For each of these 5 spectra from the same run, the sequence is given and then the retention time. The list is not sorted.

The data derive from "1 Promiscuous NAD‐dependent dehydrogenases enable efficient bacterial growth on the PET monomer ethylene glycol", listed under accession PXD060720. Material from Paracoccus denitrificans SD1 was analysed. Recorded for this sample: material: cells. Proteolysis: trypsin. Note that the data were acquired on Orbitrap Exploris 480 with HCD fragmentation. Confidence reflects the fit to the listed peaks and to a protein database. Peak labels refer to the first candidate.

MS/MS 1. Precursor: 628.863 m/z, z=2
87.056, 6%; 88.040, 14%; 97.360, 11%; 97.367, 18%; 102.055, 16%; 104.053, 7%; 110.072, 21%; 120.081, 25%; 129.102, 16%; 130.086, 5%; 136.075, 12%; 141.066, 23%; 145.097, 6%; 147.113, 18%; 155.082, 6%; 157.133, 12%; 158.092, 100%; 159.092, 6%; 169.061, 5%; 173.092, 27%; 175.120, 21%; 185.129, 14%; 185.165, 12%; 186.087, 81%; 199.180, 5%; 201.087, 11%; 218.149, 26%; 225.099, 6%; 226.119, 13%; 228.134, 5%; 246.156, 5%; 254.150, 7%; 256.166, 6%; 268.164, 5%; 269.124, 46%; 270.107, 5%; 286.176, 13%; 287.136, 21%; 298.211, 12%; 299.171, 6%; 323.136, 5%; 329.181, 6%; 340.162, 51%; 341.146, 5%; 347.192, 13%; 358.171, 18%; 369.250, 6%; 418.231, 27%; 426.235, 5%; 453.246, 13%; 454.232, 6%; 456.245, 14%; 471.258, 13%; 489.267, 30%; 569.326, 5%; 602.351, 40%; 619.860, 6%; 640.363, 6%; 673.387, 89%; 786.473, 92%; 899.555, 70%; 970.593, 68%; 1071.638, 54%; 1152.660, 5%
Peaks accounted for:
| m/z | ion |
|---|---|
| 147.11 | y1 |
| 218.15 | y2 |
| 347.19 | y3 |
| 418.23 | y4 |
| 489.27 | y5 |
| 602.35 | y6 |
| 673.39 | y7 |
| 786.47 | y8 |
| 899.56 | y9 |
| 970.59 | y10 |
| 1071.64 | y11 |
| 186.09 | b2 |
| 287.14 | b3 |
| 358.17 | b4 |
| 471.26 | b5 |
| 129.10 | y1-H2O |
| 130.09 | y1-NH3 |
| 329.18 | y3-H2O |
| 169.06 | b2-NH3 |
| 269.12 | b3-H2O |
| 270.11 | b3-NH3 |
| 340.16 | b4-H2O |
| 341.15 | b4-NH3 |
| 453.25 | b5-H2O |
| 454.23 | b5-NH3 |
| 87.06 | a1 |
| 158.09 | a2 |
| 619.86 | prec-H2O 2+ |
| 145.10 | internal AT-CO |
| 155.08 | internal AT-H2O |
| 157.13 | internal AL-CO |
| 173.09 | internal AT |
| 185.13 | internal AL |
| 201.09 | internal AE |
| 256.17 | internal ALA |
| 268.16 | internal TAL-H2O |
| 286.18 | internal TAL |
| 298.21 | internal ALL |
| 369.25 | internal ALLA |
| 102.06 | immonium E |
Putative peptide: NATALLALAAEAK (prob. 99%)
RT: 76.3 min

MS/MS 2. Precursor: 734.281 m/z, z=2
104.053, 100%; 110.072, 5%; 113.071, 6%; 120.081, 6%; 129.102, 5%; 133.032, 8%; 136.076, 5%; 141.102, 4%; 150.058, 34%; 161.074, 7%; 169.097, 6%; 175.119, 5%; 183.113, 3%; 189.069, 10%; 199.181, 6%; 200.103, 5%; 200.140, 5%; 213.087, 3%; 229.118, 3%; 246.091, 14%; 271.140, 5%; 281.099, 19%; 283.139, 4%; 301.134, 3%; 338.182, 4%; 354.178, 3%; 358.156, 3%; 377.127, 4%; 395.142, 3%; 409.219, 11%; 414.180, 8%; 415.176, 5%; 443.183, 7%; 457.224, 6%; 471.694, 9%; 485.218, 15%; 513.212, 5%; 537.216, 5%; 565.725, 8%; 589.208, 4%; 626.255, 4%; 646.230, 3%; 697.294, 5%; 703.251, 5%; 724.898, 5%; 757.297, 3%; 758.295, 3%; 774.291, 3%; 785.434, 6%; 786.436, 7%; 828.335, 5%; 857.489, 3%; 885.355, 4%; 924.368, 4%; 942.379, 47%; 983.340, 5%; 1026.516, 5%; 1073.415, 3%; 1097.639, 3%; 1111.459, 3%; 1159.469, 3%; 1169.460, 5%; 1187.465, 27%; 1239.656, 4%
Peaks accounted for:
| m/z | ion |
|---|---|
| 150.06 | y1 |
| 281.10 | y2 |
| 395.14 | y4 |
| 983.34 | y10 |
| 169.10 | b2 |
| 354.18 | b5 |
| 485.22 | b6 |
| 697.29 | b8 |
| 828.34 | b9 |
| 885.36 | b10 |
| 942.38 | b11 |
| 1073.42 | b12 |
| 1187.47 | b14 |
| 924.37 | b11-H2O |
| 1169.46 | b14-H2O |
| 141.10 | a2 |
| 457.22 | a6 |
| 1159.47 | a14 |
| 161.07 | internal GM-CO |
| 189.07 | internal GM |
| 213.09 | internal PD |
| 246.09 | internal GGM |
| 283.14 | internal PAGG |
| 414.18 | internal PAGGM |
| 589.21 | internal PDMGGM |
| 104.05 | immonium M |
Putative peptide: APAGGMPDMGGMGGMM (prob. 95%)
RT: 72.4 min

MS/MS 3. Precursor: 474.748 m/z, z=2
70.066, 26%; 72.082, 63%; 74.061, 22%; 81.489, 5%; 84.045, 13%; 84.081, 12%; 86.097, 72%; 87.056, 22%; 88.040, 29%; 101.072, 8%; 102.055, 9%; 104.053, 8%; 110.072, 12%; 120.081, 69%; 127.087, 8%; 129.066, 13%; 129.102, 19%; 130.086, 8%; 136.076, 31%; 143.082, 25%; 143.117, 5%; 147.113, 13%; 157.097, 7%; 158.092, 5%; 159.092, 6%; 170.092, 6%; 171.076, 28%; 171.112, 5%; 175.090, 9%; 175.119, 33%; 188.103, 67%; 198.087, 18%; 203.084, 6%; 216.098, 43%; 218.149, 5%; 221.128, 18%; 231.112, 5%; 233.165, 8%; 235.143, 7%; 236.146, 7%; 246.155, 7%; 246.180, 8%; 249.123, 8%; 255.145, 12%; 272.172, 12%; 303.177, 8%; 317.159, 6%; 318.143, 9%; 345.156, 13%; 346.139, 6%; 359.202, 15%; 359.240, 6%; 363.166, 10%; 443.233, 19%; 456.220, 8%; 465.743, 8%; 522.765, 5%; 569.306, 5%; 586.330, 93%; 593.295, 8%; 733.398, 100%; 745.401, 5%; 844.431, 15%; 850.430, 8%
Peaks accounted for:
| m/z | ion |
|---|---|
| 175.12 | y1 |
| 272.17 | y2 |
| 359.20 | y3 |
| 586.33 | y5 |
| 733.40 | y6 |
| 216.10 | b2 |
| 363.17 | b3 |
| 158.09 | y1-NH3 |
| 255.15 | y2-NH3 |
| 456.22 | y4-NH3 |
| 569.31 | y5-NH3 |
| 198.09 | b2-H2O |
| 345.16 | b3-H2O |
| 346.14 | b3-NH3 |
| 87.06 | a1 |
| 188.10 | a2 |
| 465.74 | prec-H2O 2+ |
| 221.13 | internal TF-CO |
| 231.11 | internal TF-H2O |
| 249.12 | internal TF |
| 70.07 | immonium P |
| 74.06 | immonium T |
| 86.10 | immonium L/I |
| 120.08 | immonium F |
Putative peptide: NTFLNSPR (prob. 99%)
RT: 28.6 min

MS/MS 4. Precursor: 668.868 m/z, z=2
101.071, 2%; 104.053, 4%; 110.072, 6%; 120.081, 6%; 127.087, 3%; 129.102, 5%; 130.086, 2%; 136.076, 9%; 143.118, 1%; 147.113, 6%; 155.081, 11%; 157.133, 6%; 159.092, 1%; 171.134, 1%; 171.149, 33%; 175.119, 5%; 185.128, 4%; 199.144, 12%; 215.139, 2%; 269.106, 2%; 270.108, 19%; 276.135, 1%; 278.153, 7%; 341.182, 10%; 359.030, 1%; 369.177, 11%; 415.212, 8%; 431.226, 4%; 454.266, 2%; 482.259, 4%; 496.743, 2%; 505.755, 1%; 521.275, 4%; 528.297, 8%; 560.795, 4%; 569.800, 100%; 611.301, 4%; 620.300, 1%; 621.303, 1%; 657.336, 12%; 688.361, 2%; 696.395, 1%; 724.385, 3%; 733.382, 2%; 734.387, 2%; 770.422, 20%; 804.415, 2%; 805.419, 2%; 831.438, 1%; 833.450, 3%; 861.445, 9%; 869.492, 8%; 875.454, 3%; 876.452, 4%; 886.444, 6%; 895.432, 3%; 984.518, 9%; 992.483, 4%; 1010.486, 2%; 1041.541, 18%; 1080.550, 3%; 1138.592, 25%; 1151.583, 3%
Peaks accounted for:
| m/z | ion |
|---|---|
| 147.11 | y1 |
| 278.15 | y2 |
| 415.21 | y3 |
| 528.30 | y4 |
| 657.34 | y5 |
| 770.42 | y6 |
| 869.49 | y7 |
| 984.52 | y8 |
| 1041.54 | y9 |
| 521.28 | y9 2+ |
| 1138.59 | y10 |
| 569.80 | y10 2+ |
| 199.14 | b2 |
| 129.10 | y1-H2O |
| 130.09 | y1-NH3 |
| 560.80 | y10-H2O 2+ |
| 171.15 | a2 |
| 127.09 | internal PG-CO |
| 155.08 | internal PG |
| 269.11 | internal HM |
| 270.11 | internal PGD |
| 369.18 | internal VPGD |
| 482.26 | internal PGDVL |
| 611.30 | internal PGDVLE |
| 104.05 | immonium M |
| 110.07 | immonium H |
Putative peptide: VVPGDVLELHMK (prob. 99%)
RT: 59.9 min

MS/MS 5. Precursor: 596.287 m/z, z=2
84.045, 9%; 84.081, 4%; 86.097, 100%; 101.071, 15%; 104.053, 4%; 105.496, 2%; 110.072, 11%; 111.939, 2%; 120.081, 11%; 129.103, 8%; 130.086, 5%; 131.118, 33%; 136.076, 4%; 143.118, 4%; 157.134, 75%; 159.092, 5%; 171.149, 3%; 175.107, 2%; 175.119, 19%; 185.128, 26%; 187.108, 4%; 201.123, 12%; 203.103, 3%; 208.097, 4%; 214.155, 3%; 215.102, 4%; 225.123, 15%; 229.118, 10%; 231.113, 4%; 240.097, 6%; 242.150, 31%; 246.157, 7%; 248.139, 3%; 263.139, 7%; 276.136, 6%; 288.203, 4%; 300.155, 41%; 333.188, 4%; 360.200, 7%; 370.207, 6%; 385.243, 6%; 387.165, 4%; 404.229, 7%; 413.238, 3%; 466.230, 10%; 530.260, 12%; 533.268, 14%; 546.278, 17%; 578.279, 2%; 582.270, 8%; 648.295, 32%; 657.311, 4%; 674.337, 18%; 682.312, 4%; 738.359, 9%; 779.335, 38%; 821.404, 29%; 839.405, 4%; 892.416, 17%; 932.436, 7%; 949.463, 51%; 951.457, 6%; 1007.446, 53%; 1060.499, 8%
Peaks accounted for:
| m/z | ion |
|---|---|
| 175.12 | y1 |
| 333.19 | y3 |
| 404.23 | y4 |
| 533.27 | y5 |
| 648.30 | y6 |
| 779.34 | y7 |
| 892.42 | y8 |
| 1007.45 | y9 |
| 185.13 | b2 |
| 300.16 | b3 |
| 413.24 | b4 |
| 157.13 | a2 |
| 385.24 | a4 |
| 201.12 | internal ID-CO |
| 229.12 | internal ID |
| 84.05 | immonium E-H2O |
| 86.10 | immonium L/I |
| 104.05 | immonium M |
Putative peptide: AIDLMDEAASR (prob. 99%)
Another precursor seems to contribute: LQQFQWNAR, 2+, precursor 595.81. Ions: b2 242.15, y2 246.16, y3 360.20, b3 370.21, y4 546.28, y5 674.34, y6 821.40, y7 949.46
RT: 46.2 min